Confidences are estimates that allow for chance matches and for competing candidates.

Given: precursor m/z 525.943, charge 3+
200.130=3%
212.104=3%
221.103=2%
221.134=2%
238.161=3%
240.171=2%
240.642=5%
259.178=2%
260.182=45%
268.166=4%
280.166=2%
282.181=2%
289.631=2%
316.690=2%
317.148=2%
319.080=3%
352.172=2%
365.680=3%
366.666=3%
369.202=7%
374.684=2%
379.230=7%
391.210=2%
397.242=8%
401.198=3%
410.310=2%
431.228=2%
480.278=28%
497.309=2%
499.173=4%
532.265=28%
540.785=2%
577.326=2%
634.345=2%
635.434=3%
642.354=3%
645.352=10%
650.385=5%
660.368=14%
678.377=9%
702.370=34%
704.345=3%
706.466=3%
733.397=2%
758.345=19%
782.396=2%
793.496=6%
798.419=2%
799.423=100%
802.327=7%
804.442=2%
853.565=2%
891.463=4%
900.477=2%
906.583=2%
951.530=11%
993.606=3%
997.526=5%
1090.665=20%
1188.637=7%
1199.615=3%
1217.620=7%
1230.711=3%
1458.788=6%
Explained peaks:
- 410.310: y3 +PK[Label:2H(4)]R[Label:13C(6)]
- 733.397: y6 +GVS[Phospho]
- 804.442: y7 +A
- 891.463: y8 +S
- 1188.637: y11 +PSL
- 645.352: y12²⁺ +T
- 240.171: y4-H3PO4²⁺
- 635.434: y6-H3PO4
- 706.466: y7-H3PO4
- 793.496: y8-H3PO4
- 397.242: y8-H3PO4²⁺
- 906.583: y9-H3PO4
- 993.606: y10-H3PO4
- 497.309: y10-H3PO4²⁺
- 1090.665: y11-H3PO4
- 212.104: b3-H2O
Match: ASAGTPSLSAGVS[Phospho]PK[Label:2H(4)]R[Label:13C(6)] - confident, 99%
Elemental formula: C56[13C]6H105[2H]4N20O25P; Intensity explained: 16%; Protein match: Histone-lysine N-methyltransferase, H3 lysine-79 specific (DOT1L, Q8TEK3); Position in protein: 1092-1107; Taxon: Homo sapiens

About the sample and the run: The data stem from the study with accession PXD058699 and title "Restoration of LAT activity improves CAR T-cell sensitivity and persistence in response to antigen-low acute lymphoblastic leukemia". The sample material stems from Homo sapiens. The protease used was trypsin. What were the spectra measured on? Q Exactive HF-X. Peaks come from MaxQuant's processed lists, in which most multiply charged fragments are given as 1+.